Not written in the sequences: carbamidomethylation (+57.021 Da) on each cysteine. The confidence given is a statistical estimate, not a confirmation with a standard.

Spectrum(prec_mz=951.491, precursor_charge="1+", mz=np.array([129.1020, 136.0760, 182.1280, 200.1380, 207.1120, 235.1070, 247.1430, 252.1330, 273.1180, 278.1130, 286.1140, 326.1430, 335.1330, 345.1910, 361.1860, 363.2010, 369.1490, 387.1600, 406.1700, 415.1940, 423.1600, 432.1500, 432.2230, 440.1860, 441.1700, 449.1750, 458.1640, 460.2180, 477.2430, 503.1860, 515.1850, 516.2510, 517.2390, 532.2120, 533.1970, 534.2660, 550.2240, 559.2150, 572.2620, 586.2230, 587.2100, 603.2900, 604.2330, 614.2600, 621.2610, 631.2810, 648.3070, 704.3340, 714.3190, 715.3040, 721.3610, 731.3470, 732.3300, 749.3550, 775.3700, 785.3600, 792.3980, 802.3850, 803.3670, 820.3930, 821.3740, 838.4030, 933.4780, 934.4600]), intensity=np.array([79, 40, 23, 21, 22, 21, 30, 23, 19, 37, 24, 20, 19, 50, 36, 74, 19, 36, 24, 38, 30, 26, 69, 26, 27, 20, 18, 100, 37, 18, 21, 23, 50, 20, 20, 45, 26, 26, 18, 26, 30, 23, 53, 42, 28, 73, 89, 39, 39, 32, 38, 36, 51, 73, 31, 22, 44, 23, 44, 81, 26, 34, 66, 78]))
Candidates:
1. KAYNGNTAL (confidence 0.99)
Mods: none
Chemical formula: C41H66N12O14
Theoretical neutral mass: 950.4821 Da
Explained intensity: 55%
Cleavages seen: 7 of 8
From protein: NF-kappa-B inhibitor zeta (NFKBIZ, Q9BYH8)
Location: 645-653
Precursor neutral mass: 950.484 Da
Residues the ladder does not order: K1-A2
Fragment assignments:
200.14 → b2
363.20 → b3
477.24 → b4
534.27 → b5
648.31 → b6
749.36 → b7
820.39 → b8
572.26 → y6-17
460.22 → b4-17
516.25 → b5-18
517.24 → b5-17
631.28 → b6-17
731.35 → b7-18
732.33 → b7-17
802.39 → b8-18
803.37 → b8-17
721.36 → a7
792.40 → a8
933.48 → p-18
934.46 → p-17
207.11 → internal-AY-28
235.11 → internal-AY
273.12 → internal-GNT
278.11 → internal-YN
286.11 → internal-NGN
335.13 → internal-YNG
387.16 → internal-NGNT
406.17 → internal-AYNG
449.18 → internal-YNGN
136.08 → immonium Y

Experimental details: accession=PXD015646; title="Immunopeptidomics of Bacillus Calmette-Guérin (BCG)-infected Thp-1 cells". Experimental condition: organism: Homo sapiens infected with Mycobacterium bovis BCG; strain: THP-1; material: macrophage-like cells (PMA-differentiated); treatment: infection with BCG-GFP; extract: HLA class I-bound peptides (W6/32 immunoprecipitation); fraction: pooled odd HPLC fractions. No protease was used to prepare these peptides. MS/MS acquired on Orbitrap Fusion Lumos.